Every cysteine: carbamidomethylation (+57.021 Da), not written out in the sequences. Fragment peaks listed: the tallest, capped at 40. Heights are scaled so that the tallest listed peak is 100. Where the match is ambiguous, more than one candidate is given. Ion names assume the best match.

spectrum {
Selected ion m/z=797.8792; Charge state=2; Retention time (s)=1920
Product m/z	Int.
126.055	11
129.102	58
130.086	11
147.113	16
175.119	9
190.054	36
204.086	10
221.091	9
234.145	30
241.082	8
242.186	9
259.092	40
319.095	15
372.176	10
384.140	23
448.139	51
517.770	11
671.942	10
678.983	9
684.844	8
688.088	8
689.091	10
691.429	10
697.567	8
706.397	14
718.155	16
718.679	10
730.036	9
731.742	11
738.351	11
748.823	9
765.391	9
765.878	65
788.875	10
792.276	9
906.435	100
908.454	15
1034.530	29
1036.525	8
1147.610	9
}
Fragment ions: y1-H2O = 129.102, y1-NH3 = 130.086, y1 = 147.113, b1 = 190.054, y2 = 234.145, EE-H2O internal = 241.082, IK internal = 242.186, EE internal = 259.092, b2 = 319.095, EEI internal = 372.176, b3-CH4SO = 384.140, b3 = 448.139, y10^2 = 517.770, y7 = 738.351, prec-CH4SO^2 = 765.878, prec-H2O^2 = 788.875, y9 = 906.435, y10 = 1034.530, y11 = 1147.610
Interpretation: [Acetyl]-M[Oxidation]EEIKPASASCVSK
Confidence: firm, 99%
Molecular formula: C65H111N17O25S2 | Calculated monoisotopic mass: 1593.7378 Da | Share of listed intensity explained: 72% | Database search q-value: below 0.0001 | Source protein: FYVE, RhoGEF and PH domain-containing protein 4 (FGD4, Q96M96)

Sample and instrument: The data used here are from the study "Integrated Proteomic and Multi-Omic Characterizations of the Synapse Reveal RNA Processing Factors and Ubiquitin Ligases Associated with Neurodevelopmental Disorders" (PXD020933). Species in the dataset: Homo sapiens and Mus musculus. PSD fractionation (sucrose/Triton/deoxycholate) or antibody immunoprecipitation from cortex lysate; SDS-PAGE, gel slices trypsin-digested, peptides extracted, stage-tip desalting; nanoLC (EASY-nLC1200) on Q Exactive Plus Orbitrap. The sample: strain: hiPSC-derived induced neurons; material: induced neurons; time: 3 weeks; extract: postsynaptic density fraction. The proteins underwent trypsin digestion. The data were collected using HCD fragmentation.